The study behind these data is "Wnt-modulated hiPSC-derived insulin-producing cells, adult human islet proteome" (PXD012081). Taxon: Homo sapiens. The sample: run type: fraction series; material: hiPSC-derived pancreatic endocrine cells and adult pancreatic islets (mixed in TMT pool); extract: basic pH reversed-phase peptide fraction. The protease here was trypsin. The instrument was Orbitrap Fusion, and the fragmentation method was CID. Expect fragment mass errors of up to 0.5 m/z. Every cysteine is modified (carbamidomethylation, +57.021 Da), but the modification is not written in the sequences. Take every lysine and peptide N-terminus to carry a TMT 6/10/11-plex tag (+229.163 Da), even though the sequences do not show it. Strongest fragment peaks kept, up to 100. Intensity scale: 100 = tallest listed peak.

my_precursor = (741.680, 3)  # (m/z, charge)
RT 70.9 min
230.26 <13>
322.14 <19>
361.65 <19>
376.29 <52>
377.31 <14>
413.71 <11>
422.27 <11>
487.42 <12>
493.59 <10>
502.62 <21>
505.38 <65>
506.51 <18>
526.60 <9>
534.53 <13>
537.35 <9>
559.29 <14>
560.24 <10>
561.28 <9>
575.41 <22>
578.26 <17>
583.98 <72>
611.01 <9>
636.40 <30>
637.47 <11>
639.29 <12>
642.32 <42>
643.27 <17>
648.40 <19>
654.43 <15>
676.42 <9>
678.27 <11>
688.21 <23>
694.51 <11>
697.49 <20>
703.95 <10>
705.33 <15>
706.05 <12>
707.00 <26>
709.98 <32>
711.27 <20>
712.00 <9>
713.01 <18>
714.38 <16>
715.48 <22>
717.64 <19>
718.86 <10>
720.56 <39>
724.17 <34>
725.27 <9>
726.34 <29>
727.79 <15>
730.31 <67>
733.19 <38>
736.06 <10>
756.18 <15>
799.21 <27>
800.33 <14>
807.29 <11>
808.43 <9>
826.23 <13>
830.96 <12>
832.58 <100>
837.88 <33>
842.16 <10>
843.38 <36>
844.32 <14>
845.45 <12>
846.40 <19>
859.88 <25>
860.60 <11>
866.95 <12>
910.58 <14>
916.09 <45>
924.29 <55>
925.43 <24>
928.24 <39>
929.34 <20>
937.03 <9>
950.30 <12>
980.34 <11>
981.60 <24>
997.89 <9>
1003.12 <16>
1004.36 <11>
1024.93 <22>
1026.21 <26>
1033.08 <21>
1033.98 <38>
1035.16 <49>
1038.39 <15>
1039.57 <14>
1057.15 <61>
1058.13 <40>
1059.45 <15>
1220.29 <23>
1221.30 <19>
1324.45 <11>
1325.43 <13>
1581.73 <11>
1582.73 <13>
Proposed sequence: FCVYEEYCSNHEK (confidence 0.99)
Formula: C92[13C]8H145N21[15N]2O30S2; Calculated monoisotopic mass: 2222.0178 Da; Share of listed intensity explained: 30%; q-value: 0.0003; Protein's organism: Homo sapiens; Order not fixed by the main ion series: F1-C2
Annotated peaks: y1 376.29 | y2 505.38 | y3 642.32 | y4 756.18 | y5 843.38 | y5++ 422.27 | y7++ 583.98 | y8++ 648.40 | y9++ 713.01 | b2 537.35 | b3 636.40 | b4 799.21 | b5 928.24 | b7++ 611.01 | b10 1581.73 | b11++ 859.88 | b12++ or y12++ 924.29 | y2 M+1 506.51 | b3 M+1 637.47 | y3 M+1 643.27 | b4 M+1 800.33 | y5 M+1 844.32 | b5 M+1 929.34 | b10 M+1 1582.73